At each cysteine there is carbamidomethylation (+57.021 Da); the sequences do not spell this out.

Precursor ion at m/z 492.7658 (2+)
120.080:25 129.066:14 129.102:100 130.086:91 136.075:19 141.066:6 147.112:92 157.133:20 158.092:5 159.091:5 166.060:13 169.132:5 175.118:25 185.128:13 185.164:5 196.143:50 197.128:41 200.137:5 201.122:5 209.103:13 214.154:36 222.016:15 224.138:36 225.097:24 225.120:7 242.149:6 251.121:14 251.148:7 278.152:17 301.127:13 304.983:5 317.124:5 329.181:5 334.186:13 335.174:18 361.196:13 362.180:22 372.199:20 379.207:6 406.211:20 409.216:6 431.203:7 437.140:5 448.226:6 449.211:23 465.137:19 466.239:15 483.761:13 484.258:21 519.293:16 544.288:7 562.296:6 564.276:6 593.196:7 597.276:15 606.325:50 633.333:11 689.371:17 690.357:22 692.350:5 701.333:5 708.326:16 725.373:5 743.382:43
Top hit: QLHSLAGMK (prob. 0.99)
PTMs: none | Error: -5.3 ppm | Observed mass: 983.517 Da
Marked peaks: 129.102 (y1-18), 147.112 (y1), 130.086 (y1-17), 606.325 (y6), 743.382 (y7), 224.138 (b2-18), 214.154 (a2), 225.097 (internal HS), 449.211 (b4-17), 690.357 (b7-17), 362.180 (b3-17), 484.258 (precursor-17(2+)), 406.211 (y4), 372.199 (y7(2+)), 157.133 (internal LA-28), 335.174 (y3), 689.371 (b7-18), 278.152 (y2), 519.293 (y5), 466.239 (b4), 129.066 (internal AG), 185.128 (internal LA), 361.196 (b3-18), 483.761 (precursor-18(2+)), 633.333 (b6-17), 225.120 (b2-17), 251.148 (internal LH), 562.296 (b5-17), 242.149 (b2), 379.207 (b3), 448.226 (b4-18), 409.216 (internal HSLA), 725.373 (y7-18), 201.122 (internal SL), 329.181 (internal SLAG)

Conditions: Origin (species): Mus musculus. Lysis in urea/thiourea/SDS buffer, DTT reduction, IAM alkylation, trypsin digestion; high-pH reversed-phase fractionation into five fractions; Ultimate 3000 nanoLC with Q Exactive HF data-dependent MS/MS. Experimental condition: material: male germ cells; fraction: fraction 4. Digestion: trypsin. Instrument used: Q Exactive HF. Fragmentation used: HCD.